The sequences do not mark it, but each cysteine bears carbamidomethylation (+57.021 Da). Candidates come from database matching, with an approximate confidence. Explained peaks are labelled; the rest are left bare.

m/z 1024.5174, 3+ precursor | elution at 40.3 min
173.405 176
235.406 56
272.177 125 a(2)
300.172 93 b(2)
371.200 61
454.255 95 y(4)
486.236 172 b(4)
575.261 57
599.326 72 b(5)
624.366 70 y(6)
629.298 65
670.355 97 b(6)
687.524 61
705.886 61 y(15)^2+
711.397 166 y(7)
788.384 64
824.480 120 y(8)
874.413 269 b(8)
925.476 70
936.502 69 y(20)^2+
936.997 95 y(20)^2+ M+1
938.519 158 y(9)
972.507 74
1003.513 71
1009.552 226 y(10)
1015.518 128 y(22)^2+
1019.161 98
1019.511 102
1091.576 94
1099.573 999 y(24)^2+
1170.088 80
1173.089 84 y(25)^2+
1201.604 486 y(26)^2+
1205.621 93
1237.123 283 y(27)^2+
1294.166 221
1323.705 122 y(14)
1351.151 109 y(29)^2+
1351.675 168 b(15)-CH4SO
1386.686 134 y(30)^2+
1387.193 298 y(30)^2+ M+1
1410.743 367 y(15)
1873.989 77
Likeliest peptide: WLADLAGM(+15.99)PASAGGTFVSGGSLANLSGLHAAR [99%]
Mass error: +0.3 ppm
Explained intensity: 77%
Cleavages seen: 17 of 31
Species: Ferrimicrobium acidiphilum
Residues the ladder does not order: W1-L2, P9-A10, S11-A12, G13-V17, G19-L22, G27-L28, H29-R32

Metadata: The sample derives from Ferrimicrobium acidiphilum DSM 19497. Recorded for this sample: strain: DSM 19497; material: cells. The enzyme used for digestion was trypsin. Note that the data were acquired on Orbitrap Fusion with HCD fragmentation.